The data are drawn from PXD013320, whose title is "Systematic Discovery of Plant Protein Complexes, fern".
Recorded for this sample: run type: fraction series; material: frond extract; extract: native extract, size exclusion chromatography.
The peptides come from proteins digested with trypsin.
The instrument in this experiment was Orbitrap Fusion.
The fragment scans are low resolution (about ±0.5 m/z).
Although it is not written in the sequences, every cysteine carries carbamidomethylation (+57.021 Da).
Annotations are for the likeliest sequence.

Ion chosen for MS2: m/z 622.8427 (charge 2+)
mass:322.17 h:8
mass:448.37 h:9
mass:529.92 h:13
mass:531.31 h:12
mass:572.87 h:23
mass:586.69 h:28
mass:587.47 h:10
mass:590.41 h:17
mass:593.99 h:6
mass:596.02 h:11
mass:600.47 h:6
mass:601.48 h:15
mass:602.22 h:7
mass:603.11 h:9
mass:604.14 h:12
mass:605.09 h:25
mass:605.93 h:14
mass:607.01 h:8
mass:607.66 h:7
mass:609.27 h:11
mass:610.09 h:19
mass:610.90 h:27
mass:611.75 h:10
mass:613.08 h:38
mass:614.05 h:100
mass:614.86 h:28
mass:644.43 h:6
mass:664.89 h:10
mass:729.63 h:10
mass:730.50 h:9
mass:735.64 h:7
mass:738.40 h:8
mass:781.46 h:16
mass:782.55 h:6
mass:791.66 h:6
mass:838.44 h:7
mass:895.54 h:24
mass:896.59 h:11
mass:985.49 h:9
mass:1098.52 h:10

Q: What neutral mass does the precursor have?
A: The neutral mass is 1243.671 Da, from (m/z − 1.00728) × 2.

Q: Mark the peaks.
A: 531.31 y5, 644.43 y6, 781.46 y7, 895.54 y8, 448.37 y8++, 529.92 y9++, 985.49 b8, 1098.52 b9, 322.17 a2, 614.05 p-H2O++, 782.55 y7 isotope, 896.59 y8 isotope

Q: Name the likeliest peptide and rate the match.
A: WYNHISALLK
Certainty: 99%